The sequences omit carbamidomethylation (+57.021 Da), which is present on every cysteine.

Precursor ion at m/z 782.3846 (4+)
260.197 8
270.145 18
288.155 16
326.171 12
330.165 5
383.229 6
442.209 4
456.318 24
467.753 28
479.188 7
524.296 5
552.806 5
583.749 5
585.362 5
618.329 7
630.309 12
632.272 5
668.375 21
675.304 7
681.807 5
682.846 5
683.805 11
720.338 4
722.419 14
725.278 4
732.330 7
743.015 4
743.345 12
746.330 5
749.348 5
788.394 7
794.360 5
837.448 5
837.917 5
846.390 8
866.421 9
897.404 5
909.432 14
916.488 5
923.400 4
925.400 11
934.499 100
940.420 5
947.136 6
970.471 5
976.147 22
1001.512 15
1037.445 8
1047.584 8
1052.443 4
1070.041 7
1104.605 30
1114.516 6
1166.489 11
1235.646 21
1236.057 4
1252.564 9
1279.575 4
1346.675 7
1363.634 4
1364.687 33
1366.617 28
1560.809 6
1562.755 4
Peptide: SISLEDQSQHPMVNPVEMGLPDHEPVLK
Est. probability: 0.99
PTMs: none | Calculated monoisotopic mass: 3125.5162 Da | Explained intensity: 65% | Bond coverage: 17 of 27 | From protein: Cytochrome-c peroxidase (EHO51_08625, A0A3G8M7K4) | Measured neutral mass: 3125.509 Da
Peaks accounted for: [(934.499, "y8"), (1364.687, "y12"), (1104.605, "y10"), (467.753, "y8++"), (456.318, "y4"), (976.147, "y26+++"), (1235.646, "y11"), (270.145, "b3-H2O"), (288.155, "b3"), (1001.512, "y18++"), (722.419, "y6"), (909.432, "y24+++"), (326.171, "internal PVE"), (866.421, "y23+++"), (260.197, "y2"), (1047.584, "y9"), (618.329, "y11++"), (1346.675, "y12-H2O"), (1070.041, "y19++"), (479.188, "internal PDHE"), (383.229, "b4-H2O"), (1560.809, "y14"), (947.136, "y25+++"), (916.488, "y8-H2O"), (524.296, "y9++"), (552.806, "y10++"), (330.165, "internal SLE"), (837.448, "y7"), (682.846, "y12++"), (585.362, "y5"), (442.209, "internal PMVN")]

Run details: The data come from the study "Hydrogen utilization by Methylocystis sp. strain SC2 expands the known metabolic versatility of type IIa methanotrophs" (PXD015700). The sample material stems from Methylocystis hydrogenophila. Experimental condition: strain: SC2; material: cells. The proteins underwent trypsin digestion. Which instrument? Q Exactive.